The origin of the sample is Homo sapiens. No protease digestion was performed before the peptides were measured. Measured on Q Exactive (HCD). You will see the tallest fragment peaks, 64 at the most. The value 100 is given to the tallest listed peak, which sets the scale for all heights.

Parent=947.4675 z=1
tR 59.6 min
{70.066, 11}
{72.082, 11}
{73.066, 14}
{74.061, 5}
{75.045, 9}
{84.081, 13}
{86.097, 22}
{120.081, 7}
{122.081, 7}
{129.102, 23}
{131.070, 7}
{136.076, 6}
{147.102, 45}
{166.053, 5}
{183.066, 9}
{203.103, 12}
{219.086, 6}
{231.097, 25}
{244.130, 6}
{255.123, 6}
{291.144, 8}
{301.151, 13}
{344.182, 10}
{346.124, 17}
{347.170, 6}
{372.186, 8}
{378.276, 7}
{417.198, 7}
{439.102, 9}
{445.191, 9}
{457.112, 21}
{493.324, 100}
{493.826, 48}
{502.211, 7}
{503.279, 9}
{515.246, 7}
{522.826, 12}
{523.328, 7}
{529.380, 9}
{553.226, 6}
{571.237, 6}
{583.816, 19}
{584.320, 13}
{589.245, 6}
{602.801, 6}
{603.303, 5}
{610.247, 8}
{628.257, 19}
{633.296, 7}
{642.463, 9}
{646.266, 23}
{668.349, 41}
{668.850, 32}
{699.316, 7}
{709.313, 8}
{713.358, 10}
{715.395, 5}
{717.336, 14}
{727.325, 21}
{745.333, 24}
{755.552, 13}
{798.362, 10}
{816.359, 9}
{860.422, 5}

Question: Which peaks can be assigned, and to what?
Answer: y6+ 503.28, b2+ +TE 231.10, b3+ +D 346.12, b4+ +V 445.19, b5+ +G 502.21, b6+ +S 589.25, b7+ +G 646.27, b8+ +V 745.33, b9+ +A 816.36, b6-H2O+ 571.24, b7-H2O+ 628.26, b8-H2O+ 727.33, b9-H2O+ 798.36, a1+ 74.06, a2+ 203.10, a4+ 417.20, a8+ 717.34, internal VGS 244.13, internal VGSG 301.15, immonium V 72.08, immonium L/I 86.10

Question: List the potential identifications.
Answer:
- TEDVGSGVAL (confident)

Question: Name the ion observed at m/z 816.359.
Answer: m/z: 816.359 | Ion: b9+ | Description: the first 9 residues (TEDVGSGVA), charge 1+